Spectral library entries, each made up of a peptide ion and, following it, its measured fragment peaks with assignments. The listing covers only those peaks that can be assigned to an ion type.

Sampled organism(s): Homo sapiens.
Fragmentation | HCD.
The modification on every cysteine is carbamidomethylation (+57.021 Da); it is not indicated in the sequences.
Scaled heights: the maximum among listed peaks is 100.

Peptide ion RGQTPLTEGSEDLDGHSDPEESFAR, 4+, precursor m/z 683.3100
[
110.073 : 4 (immonium H)
120.082 : 4 (immonium F)
175.119 : 6 (y1)
225.099 : 6 (internal-HS)
261.642 : 9 (b5-H2O^2)
262.140 : 6 (b5-NH3^2)
270.649 : 8 (b5^2)
332.108 : 8 (internal-SED)
368.709 : 7 (b7-H2O^2)
377.715 : 10 (b7^2)
415.240 : 8 (a4)
425.227 : 24 (b4-H2O)
433.230 : 12 (b8-H2O^2)
443.235 : 66 (b4)
461.743 : 7 (b9-H2O^2)
480.260 : 11 (y4)
609.295 : 15 (y5)
616.264 : 9 (y11^2)
625.377 : 12 (a6)
653.373 : 71 (b6)
678.812 : 9 (precursor-H2O^4)
730.330 : 23 (y13^2)
736.407 : 14 (b7-H2O)
754.421 : 25 (b7)
787.841 : 38 (y14^2)
835.395 : 100 (y7)
843.354 : 13 (y15-H2O^2)
852.361 : 11 (y15^2)
895.882 : 21 (y16^2)
915.387 : 11 (y17-H2O^2)
924.395 : 52 (y17^2)
924.896 : 77 (y17^2 isotope)
948.408 : 8 (b18^2)
950.424 : 8 (y8)
1037.447 : 46 (y9)
1039.442 : 37 (y19^2)
]
Match probability: 0.99

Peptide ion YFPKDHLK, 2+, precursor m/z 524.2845
[
120.080 : 24 (immonium F)
129.102 : 10 (y1-H2O)
130.085 : 3 (y1-NH3)
136.075 : 55 (immonium Y)
147.112 : 8 (y1)
226.155 : 3 (internal-PK)
251.149 : 2 (internal-HL)
260.196 : 3 (y2)
283.143 : 77 (a2)
311.138 : 11 (b2)
360.212 : 7 (y6-H2O^2)
369.217 : 48 (y6^2)
397.255 : 7 (y3)
442.751 : 12 (y7^2)
478.237 : 7 (internal-PKDH)
494.271 : 2 (y4-H2O)
512.282 : 8 (y4)
591.323 : 15 (internal-PKDHL)
622.362 : 1 (y5-H2O)
640.377 : 8 (y5)
719.418 : 8 (y6-H2O)
737.428 : 100 (y6)
788.374 : 3 (b6)
901.447 : 2 (b7)
]
Match probability: 0.99